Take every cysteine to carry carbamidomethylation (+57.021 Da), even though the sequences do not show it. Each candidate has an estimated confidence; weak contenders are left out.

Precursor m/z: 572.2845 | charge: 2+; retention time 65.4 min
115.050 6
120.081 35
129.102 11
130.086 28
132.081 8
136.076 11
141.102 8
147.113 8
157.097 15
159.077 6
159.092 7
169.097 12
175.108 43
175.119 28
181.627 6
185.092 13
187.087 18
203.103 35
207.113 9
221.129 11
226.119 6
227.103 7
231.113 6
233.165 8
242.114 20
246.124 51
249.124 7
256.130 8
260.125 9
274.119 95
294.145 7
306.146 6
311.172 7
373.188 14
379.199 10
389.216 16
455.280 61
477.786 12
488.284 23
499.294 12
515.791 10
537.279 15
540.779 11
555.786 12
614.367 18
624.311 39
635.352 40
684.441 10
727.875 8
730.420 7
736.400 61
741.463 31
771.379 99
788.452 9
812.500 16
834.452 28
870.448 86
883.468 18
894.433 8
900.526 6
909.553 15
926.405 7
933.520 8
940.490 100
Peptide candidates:
1) SWVFSYAQR [almost certain, 99%]
Molecular formula: C54H74N14O14
Error: +3.1 ppm
Bonds covered: 5 of 8
Protein's organism: Cricetulus griseus
Observed mass: 1142.554 Da
Residues the ladder does not order: S1-W2, Y6-Q8
Peak assignments: [(120.081, "imm F"), (136.076, "imm Y"), (159.092, "imm W"), (175.119, "y1+"), (246.124, "a2+"), (274.119, "b2+"), (373.188, "b3+"), (537.279, "y4+"), (624.311, "y5+"), (771.379, "y6+"), (870.448, "y7+")]
Apparently also in the isolation window: TTGFTFVVDR, charge 2, m/z 571.80; its peaks: b2+ 203.103, b3+ 260.125, y3+ 389.216, y4+ 488.284, y5+ 635.352, y6+ 736.400, y7+ 883.468, y8+ 940.490

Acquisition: Sample origin: Cricetulus griseus. Recorded for this sample: strain: CHO-K1GS (non-antibody producing); material: cell pellet; medium: CD FortiCHO with 4 mM L-glutamine; treatment: cycloheximide before harvest; dose: 100 µg/ml for 5 min; time: 96 h (exponential phase). Digested with trypsin. Instrument: Orbitrap Eclipse (fragmentation by HCD).